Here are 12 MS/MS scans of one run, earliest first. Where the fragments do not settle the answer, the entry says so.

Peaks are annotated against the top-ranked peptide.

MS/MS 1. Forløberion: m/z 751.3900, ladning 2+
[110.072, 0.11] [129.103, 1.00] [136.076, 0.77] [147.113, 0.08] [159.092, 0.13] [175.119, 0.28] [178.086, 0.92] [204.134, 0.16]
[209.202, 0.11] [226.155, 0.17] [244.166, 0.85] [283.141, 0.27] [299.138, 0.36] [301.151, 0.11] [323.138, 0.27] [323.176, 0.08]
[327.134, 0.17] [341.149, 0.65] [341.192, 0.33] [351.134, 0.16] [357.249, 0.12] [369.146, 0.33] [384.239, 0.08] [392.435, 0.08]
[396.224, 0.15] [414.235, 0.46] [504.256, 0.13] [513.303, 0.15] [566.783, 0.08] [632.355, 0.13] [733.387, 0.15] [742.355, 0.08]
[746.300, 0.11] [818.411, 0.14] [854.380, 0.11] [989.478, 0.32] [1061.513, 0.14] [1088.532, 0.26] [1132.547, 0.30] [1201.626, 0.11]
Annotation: 147.113 y1 +K; 244.166 y2 +P; 357.249 y3 +L; 989.478 y9; 1201.626 y11 +LV; 301.151 b3 +DGK; 414.235 b4 +L; 513.303 b5 +V; 129.103 y1-H2O; 226.155 y2-H2O; 283.141 b3-H2O; 396.224 b4-H2O
First choice: DGKLVS(fo)ESSDVLPK (prob. 15%); else DGKLVSES(fo)SDVLPK (prob. 10%); else DGKLVSESS(fo)DVLPK (prob. 10%)
The fragments leave the site open.

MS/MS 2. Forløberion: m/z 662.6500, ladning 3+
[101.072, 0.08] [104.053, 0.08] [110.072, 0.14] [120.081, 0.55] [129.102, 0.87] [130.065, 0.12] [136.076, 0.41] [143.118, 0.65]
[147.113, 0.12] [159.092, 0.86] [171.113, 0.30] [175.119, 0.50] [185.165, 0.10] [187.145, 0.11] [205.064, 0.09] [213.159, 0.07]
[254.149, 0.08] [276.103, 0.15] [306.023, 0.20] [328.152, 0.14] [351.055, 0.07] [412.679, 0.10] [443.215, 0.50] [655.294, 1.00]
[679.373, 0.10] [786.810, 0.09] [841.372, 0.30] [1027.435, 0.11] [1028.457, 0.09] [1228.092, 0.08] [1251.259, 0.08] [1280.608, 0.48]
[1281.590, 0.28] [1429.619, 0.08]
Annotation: 175.119 y1 +R; 443.215 y3 +MH; 655.294 y5 +PD; 328.152 y5++; 841.372 y6 +W; 1280.608 y10; 171.113 b2 +AV; 412.679 y6-NH3++; 143.118 a2; 254.149 internal PGV; 276.103 internal GAM(ox); 104.053 imm(M); 110.072 imm(H); 159.092 imm(W)
First choice: AVMGAM(ox)KPGVWWPDMHR picked at isotope +1 (prob. 50%); else AVM(ox)GAMKPGVWWPDMHR picked at isotope +1 (prob. 40%)
The fragments leave the site open.
Protein: Xaa-Pro dipeptidase (PEPD, P12955)

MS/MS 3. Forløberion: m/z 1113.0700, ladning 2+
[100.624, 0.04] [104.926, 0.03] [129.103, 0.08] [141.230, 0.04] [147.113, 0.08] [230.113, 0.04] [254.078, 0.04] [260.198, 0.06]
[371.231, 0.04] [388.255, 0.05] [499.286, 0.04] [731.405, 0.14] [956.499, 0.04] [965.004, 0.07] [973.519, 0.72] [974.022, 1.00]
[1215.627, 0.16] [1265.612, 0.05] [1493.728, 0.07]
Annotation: 147.113 y1 +K; 260.198 y2 +L; 388.255 y3 +Q; 731.405 y6 +NTQ; 973.519 y16++; 1265.612 b10; 1493.728 b12 +LD; 129.103 y1-H2O; 371.231 y3-NH3; 499.286 y4-NH3; 965.004 y16-NH3++; 230.113 internal TQ; 974.022 y16++ isotope
First choice: YDPYTQRIEVLDNTQQLK picked at isotope +1 (prob. 90%)
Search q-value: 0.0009
Protein: Phenylalanine-4-hydroxylase (PAH, P00439)

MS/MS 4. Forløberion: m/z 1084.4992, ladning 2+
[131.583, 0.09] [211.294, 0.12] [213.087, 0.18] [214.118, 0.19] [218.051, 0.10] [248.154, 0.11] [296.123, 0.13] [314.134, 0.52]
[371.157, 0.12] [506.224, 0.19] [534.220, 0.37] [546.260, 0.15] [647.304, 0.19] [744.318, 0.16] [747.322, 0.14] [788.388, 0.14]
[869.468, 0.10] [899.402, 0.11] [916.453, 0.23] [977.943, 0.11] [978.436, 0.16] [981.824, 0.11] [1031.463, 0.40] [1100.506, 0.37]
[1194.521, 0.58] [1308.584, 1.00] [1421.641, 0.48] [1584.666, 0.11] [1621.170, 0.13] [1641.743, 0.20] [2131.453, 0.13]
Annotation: 546.260 y4; 788.388 y6 +LE; 916.453 y7 +Q; 1031.463 y8 +D; 1194.521 y9 +Y; 1308.584 y10 +N; 1421.641 y11 +I; 1641.743 y13 +GY; 977.943 y16++ +PDT; 214.118 b2 +VN; 747.322 b7; 213.087 internal PD; 296.123 internal PDT-H2O; 314.134 internal PDT; 371.157 internal PDTG; 506.224 internal INYD; 534.220 internal PDTGY; 647.304 internal PDTGYI
First choice: VNPDTGYINYDQLEE(cam)NAR (prob. 70%)

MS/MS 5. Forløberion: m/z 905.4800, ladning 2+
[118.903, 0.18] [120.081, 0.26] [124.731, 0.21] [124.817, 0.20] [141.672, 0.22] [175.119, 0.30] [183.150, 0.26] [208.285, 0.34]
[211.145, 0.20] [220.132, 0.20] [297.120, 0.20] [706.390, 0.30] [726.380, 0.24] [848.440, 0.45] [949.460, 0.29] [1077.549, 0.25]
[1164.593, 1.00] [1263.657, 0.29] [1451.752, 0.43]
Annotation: 175.119 y1 +R; 706.390 y6; 949.460 y8 +QD; 1077.549 y9 +K; 1164.593 y10 +S; 1263.657 y11 +V; 1451.752 y13 +ST; 726.380 y13++; 848.440 y15++ +PF; 211.145 b2 +LP; 183.150 a2; 120.081 imm(F)
First choice: LPFSTVSKQDLAAFER picked at isotope +1 (prob. 99%)
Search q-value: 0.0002
Protein: D-2-hydroxyglutarate dehydrogenase, mitochondrial (D2HGDH, Q8N465)

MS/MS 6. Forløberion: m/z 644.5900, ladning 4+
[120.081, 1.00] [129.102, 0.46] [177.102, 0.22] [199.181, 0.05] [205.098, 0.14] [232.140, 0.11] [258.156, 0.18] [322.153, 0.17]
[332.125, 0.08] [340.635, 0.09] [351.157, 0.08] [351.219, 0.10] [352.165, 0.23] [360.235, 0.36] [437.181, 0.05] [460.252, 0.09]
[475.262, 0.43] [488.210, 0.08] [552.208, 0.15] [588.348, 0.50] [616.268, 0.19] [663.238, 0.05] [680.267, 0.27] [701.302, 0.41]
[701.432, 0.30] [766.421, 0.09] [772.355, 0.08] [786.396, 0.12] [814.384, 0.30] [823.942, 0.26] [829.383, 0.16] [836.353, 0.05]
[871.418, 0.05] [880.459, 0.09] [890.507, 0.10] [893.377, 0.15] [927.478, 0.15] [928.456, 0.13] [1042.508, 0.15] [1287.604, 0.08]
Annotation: 475.262 y4; 588.348 y5 +I; 701.432 y6 +L; 351.219 y6++; 823.942 y16++; 880.459 b17++
First choice: AAM(ox)EPIVISAKTMLESAGGLIQTAR picked at isotope +1 (prob. 50%); else AAMEPIVISAKTM(ox)LESAGGLIQTAR picked at isotope +1 (prob. 10%)
The fragments leave the site open.

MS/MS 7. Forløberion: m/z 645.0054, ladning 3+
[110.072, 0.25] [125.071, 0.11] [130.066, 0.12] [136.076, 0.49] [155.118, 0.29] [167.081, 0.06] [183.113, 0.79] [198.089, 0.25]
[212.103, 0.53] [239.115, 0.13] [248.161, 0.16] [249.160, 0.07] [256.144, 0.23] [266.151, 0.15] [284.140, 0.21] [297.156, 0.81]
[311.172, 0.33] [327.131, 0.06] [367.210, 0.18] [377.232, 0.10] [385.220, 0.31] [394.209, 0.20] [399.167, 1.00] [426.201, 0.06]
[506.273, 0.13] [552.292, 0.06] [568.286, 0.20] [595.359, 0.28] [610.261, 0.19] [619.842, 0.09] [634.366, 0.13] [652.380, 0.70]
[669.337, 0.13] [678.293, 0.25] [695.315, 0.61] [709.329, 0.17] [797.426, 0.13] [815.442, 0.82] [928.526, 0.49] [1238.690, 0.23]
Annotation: 248.161 y2 +TK; 385.220 y3 +H; 595.359 y5 +PL; 652.380 y6 +G; 815.442 y7 +Y; 928.526 y8 +L; 1238.690 y11 +PNV; 183.113 b2 +(+26)-VG; 297.156 b3 +N; 394.209 b4 +P; 695.315 b6 +WD; 367.210 y3-H2O; 634.366 y6-H2O; 797.426 y7-H2O; 678.293 b6-NH3; 155.118 a2; 212.103 internal NP; 239.115 internal HT; 256.144 internal PW-CO; 284.140 internal PW; 311.172 internal PNV; 327.131 internal DPN; 399.167 internal PWD; 426.201 internal DPNV; 610.261 internal PWDPN; 709.329 internal PWDPNV; 110.072 imm(H); 136.076 imm(Y)
First choice: (+26)-VGNPWDPNVLYGPLHTK (prob. 90%)
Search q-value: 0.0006
Protein: Alpha-aminoadipic semialdehyde dehydrogenase (ALDH7A1, P49419)

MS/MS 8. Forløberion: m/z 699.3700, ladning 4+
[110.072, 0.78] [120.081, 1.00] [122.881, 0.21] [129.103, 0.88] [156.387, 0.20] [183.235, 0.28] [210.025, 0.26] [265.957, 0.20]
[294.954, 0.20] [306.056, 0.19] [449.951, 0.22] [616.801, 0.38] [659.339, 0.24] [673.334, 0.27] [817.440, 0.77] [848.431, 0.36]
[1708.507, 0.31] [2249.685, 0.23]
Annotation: 848.431 y8; 817.440 b7; 616.801 b10++ +HYD; 673.334 b11++ +I; 110.072 imm(H); 120.081 imm(F)
First choice: RMLTPAFHYDILKPYVGLMADSVR picked at isotope +1 (prob. 60%)

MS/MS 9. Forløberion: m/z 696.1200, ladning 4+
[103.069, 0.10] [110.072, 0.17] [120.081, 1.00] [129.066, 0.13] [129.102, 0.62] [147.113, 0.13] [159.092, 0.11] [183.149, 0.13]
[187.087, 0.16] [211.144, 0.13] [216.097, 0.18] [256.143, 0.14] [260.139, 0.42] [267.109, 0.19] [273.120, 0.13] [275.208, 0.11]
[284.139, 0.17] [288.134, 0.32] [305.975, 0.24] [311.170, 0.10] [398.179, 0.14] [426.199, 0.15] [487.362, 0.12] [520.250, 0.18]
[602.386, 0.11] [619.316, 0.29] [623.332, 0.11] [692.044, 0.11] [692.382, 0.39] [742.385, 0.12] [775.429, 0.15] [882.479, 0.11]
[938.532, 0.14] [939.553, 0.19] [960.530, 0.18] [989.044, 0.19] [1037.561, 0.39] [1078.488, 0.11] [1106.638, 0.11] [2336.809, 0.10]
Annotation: 147.113 y1 +K; 275.208 y2 +K; 487.362 y4 +LV; 602.386 y5 +D; 1106.638 y9; 882.479 y15++; 960.530 y17++ +GV; 989.044 y18++ +G; 1037.561 y19++ +P; 692.044 y19+++; 288.134 b2 +TW; 129.102 y1-H2O; 260.139 a2; 216.097 internal SQ; 273.120 internal SQG; 311.170 internal PGGV; 426.199 internal PGGVD; 120.081 imm(F); 159.092 imm(W); 692.382 y19+++ isotope
First choice: TWSQGFPGGVDVSEVKEVYLDLVKK picked at isotope +1 (prob. 85%)
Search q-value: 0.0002
Protein: TOM1-like protein 1 (TOM1L1, O75674)

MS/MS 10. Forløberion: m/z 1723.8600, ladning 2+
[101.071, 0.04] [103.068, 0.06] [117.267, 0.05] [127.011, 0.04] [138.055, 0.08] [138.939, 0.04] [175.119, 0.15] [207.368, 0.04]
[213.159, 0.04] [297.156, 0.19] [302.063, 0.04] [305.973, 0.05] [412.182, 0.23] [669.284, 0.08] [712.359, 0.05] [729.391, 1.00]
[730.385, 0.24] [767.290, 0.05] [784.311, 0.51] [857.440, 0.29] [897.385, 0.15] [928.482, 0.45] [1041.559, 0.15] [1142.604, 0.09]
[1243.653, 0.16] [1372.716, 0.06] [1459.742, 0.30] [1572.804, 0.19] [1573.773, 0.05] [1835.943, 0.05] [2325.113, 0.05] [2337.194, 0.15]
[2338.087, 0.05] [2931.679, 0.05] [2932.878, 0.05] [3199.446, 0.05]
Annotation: 175.119 y1 +R; 729.391 y6; 857.440 y7 +Q; 928.482 y8 +A; 1041.559 y9 +L; 1142.604 y10 +T; 1243.653 y11 +T; 1372.716 y12 +E; 1459.742 y13 +S; 1572.804 y14 +L; 2337.194 y20; 213.159 b2 +VL; 712.359 y6-NH3; 297.156 internal PAQ; 412.182 internal PAQD; 669.284 internal PAQDQE; 101.071 imm(Q)
First choice: VLLPAQDQEDPEEFYVLSETTLAQPQSLER picked at isotope +1 (prob. 85%)
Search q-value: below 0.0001
Protein: UBX domain-containing protein 6 (UBXN6, Q9BZV1)

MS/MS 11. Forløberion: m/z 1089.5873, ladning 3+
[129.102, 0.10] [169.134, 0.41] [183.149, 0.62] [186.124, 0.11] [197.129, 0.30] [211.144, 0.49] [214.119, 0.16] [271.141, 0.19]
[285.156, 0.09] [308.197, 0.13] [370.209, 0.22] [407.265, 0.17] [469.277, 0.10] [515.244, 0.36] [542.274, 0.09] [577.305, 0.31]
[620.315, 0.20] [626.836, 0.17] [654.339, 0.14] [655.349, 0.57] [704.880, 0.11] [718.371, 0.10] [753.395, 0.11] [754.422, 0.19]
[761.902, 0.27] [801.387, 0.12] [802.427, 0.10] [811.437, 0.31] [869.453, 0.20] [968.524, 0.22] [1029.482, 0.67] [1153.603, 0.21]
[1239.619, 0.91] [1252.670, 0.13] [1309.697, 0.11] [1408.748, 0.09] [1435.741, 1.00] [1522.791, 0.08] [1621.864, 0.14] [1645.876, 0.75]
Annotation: 801.387 y7; 1029.482 y9 +PM; 515.244 y9++; 1239.619 y11 +PL; 620.315 y11++; 1435.741 y13 +PV; 718.371 y13++; 1645.876 y15 +PI; 542.274 b4; 655.349 b5 +L; 754.422 b6 +V; 869.453 b7 +D; 968.524 b8 +V; 1153.603 b10 +GQ; 577.305 b10++; 1252.670 b11 +V; 626.836 b11++; 1309.697 b12 +G; 1408.748 b13 +V; 704.880 b13++; 1522.791 b14 +N; 761.902 b14++; 1621.864 b15 +V; 811.437 b15++; 753.395 b14-NH3++; 802.427 b15-H2O++; 169.134 internal VP-CO; 183.149 internal PI-CO; 186.124 internal VN-CO; 197.129 internal VP; 211.144 internal PI; 214.119 internal VN; 271.141 internal GVN; 285.156 internal VGQ; 308.197 internal PIP; 370.209 internal VGVN; 407.265 internal VPIP
First choice: (ac)-KYAHLVDVGQVGVNVPIPVPLPMFSFTGSR (prob. 50%); else K(ac)YAHLVDVGQVGVNVPIPVPLPMFSFTGSR (prob. 15%)
The fragments leave the site open.

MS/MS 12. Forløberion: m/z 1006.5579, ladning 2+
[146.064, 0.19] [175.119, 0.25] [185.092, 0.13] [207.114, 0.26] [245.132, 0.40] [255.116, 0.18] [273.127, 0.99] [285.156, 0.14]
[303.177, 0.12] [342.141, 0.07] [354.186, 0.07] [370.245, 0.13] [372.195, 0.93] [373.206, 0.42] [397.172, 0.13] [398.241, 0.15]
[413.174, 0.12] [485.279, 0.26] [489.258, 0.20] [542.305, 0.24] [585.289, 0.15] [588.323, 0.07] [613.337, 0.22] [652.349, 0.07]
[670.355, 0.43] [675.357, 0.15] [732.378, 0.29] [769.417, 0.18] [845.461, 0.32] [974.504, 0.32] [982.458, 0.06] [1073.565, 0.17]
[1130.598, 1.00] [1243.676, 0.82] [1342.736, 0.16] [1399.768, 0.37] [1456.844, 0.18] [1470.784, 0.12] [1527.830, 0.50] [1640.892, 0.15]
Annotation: 175.119 y1 +R; 303.177 y2 +Q; 489.258 y3 +W; 588.323 y4 +V; 675.357 y5 +S; 732.378 y6 +G; 845.461 y7 +L; 974.504 y8 +E; 1073.565 y9 +V; 1130.598 y10 +G; 1243.676 y11 +I; 1342.736 y12 +V; 1399.768 y13 +G; 1470.784 y14 +A; 1527.830 y15 +G; 1640.892 y16 +I; 273.127 b2 +(+26)-M(ox)V; 372.195 b3 +V; 485.279 b4 +I; 542.305 b5 +G; 613.337 b6 +A; 670.355 b7 +G; 769.417 b8 +V; 255.116 b2-H2O; 354.186 b3-H2O; 652.349 b7-H2O; 146.064 a1; 245.132 a2; 285.156 internal GAGV
First choice: (+26)-M(ox)VVIGAGVIGVELGSVWQR (prob. 80%)

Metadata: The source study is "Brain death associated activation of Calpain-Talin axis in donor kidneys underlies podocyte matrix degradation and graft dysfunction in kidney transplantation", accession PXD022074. The sample was taken from Homo sapiens. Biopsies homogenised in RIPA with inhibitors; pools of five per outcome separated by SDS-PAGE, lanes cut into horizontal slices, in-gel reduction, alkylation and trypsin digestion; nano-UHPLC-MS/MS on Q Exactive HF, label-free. The enzyme used for digestion was trypsin. Analysis was carried out on Q Exactive HF.